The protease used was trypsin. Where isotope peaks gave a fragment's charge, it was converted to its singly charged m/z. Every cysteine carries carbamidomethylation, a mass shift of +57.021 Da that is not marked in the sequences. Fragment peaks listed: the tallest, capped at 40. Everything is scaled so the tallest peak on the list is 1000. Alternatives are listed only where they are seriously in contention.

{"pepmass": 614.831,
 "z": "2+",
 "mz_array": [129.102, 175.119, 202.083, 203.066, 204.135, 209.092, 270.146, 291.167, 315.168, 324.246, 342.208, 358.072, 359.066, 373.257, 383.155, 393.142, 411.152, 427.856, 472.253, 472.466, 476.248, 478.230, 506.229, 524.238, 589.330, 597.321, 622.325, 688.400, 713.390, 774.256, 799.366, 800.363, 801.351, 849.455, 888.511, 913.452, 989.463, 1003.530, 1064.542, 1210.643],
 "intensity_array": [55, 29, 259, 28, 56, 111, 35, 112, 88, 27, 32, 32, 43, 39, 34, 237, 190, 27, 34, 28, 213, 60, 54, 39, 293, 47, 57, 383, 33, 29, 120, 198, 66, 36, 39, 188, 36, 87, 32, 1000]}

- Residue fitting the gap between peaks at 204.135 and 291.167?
  Measured gap 87.032 versus residue mass 87.032: a match to serine (S).

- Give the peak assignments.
    204.135 y2 +GK
  291.167 y3 +S
  476.248 y5 +NA
  589.330 y6 +I
  688.400 y7 +V
  888.511 y9 +SL
  1003.530 y10 +D
  129.102 y1-H2O
  209.092 b2-NH3
  411.152 b4-NH3
  524.238 b5-NH3
  622.325 b6-H2O
  849.455 b8-H2O
  1064.542 b11-H2O

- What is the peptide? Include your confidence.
  1. QPDSLVINASGK (firm)

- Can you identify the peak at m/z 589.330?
  The ion observed at m/z 589.330 is y6. It represents the last 6 residues (INASGK), charge 1+.

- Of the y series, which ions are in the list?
  y2, y3, y5, y6, y7, y9 and y10.